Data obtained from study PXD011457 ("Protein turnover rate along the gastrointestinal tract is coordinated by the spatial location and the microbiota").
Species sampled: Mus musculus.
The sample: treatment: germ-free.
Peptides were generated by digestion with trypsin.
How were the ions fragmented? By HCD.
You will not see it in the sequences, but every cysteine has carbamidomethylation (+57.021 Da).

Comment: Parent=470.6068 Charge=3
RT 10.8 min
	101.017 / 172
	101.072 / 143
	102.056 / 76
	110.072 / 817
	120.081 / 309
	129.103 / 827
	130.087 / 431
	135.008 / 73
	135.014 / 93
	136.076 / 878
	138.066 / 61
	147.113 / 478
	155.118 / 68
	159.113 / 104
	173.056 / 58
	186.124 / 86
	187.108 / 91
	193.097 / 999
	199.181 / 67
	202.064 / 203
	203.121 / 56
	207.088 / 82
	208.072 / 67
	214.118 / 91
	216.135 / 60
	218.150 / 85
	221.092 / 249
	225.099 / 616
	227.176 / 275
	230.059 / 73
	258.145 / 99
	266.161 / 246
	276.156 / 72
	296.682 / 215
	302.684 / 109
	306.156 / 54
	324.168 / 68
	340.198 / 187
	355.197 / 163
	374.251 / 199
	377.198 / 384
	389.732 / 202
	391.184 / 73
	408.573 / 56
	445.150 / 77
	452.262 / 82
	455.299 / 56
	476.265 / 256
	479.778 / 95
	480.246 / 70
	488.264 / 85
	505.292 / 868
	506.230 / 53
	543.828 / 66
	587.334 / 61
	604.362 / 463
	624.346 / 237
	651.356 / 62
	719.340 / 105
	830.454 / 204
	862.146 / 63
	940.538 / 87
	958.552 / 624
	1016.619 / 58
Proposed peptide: VSHKPSGLVMARK (prob. 99%)
Mods: none; Formula: C61H108N20O16S; Monoisotopic mass: 1408.7973 Da; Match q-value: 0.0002; Taxon: Mus musculus; Observed mass: 1408.799 Da; Residues whose order the peaks leave open: V1-S2, P5-L8, A11-R12
What each peak is: 110.072 = immonium H, 129.103 = y1-H2O, 130.087 = y1-NH3, 147.113 = y1, 159.113 = a2, 187.108 = b2, 258.145 = int. SGL, 302.684 = y5++, 306.156 = b3-H2O, 324.168 = b3, 355.197 = int. PSGL, 374.251 = y3, 408.573 = y11+++, 452.262 = b4, 479.778 = y9++, 488.264 = y4-NH3, 505.292 = y4, 543.828 = y10++, 587.334 = y5-NH3, 604.362 = y5, 940.538 = y9-H2O, 958.552 = y9